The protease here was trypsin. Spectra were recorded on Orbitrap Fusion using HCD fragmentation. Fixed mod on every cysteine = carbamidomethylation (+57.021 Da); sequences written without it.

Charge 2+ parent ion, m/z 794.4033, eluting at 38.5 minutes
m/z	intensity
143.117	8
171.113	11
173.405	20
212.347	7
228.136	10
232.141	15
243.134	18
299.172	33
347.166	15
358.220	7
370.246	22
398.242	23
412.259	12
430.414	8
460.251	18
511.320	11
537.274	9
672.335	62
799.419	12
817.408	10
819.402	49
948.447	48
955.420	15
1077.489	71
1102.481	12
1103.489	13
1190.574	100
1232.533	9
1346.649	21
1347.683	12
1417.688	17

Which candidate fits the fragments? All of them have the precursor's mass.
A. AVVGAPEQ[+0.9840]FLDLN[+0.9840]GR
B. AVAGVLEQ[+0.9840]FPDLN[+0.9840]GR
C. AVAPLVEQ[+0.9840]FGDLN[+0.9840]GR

B: AVAGVLEQ[+0.9840]FPDLN[+0.9840]GR. Per candidate, the matched b and y ions number 7 for A, 14 for B and 6 for C.

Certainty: 0.99
Annotation: {"y2": 232.141, "y3": 347.166, "y4": 460.251, "y6": 672.335, "y7": 819.402, "y8": 948.447, "y9": 1077.489, "y10": 1190.574, "y12": 1346.649, "y13": 1417.688, "b2": 171.113, "b4": 299.172, "b5": 398.242, "b6": 511.320, "a2": 143.117, "a5": 370.246, "int VAG": 228.136, "int LE": 243.134}